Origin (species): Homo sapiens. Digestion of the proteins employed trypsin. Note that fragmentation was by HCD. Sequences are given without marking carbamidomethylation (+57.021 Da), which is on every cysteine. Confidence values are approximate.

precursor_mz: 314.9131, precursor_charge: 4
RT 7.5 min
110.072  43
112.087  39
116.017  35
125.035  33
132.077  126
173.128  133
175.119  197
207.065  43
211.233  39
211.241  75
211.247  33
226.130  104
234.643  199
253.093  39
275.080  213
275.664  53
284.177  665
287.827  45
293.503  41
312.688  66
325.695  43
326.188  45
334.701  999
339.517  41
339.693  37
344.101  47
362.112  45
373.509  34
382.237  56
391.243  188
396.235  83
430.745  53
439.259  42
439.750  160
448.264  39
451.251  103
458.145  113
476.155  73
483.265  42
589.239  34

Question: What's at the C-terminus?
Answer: Arginine, written R.

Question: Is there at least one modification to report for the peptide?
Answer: Negative.

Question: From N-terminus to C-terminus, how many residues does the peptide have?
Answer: 10 amino acid residues.

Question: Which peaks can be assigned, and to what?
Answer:
ion	m/z
y1 +R	175.119
y3^2 +HR	234.643
y4^2 +V	284.177
y5^2 +T	334.701
y6^2 +L	391.243
y7^2 +N	448.264
b2 +NC	275.080
b3 +S	362.112
b4 +N	476.155
b5 +L	589.239
y3-17	451.251
y3-17^2	226.130
y4-17^2	275.664
y5-18^2	325.695
y5-17^2	326.188
y6-18^2	382.237
y7-18^2	439.259
y7-17^2	439.750
y8-17^2	483.265
b3-18	344.101
b4-18	458.145
imm(H)	110.072
imm(R-17)	112.087

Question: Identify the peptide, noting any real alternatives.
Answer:
  NCSNLTVHRR, very high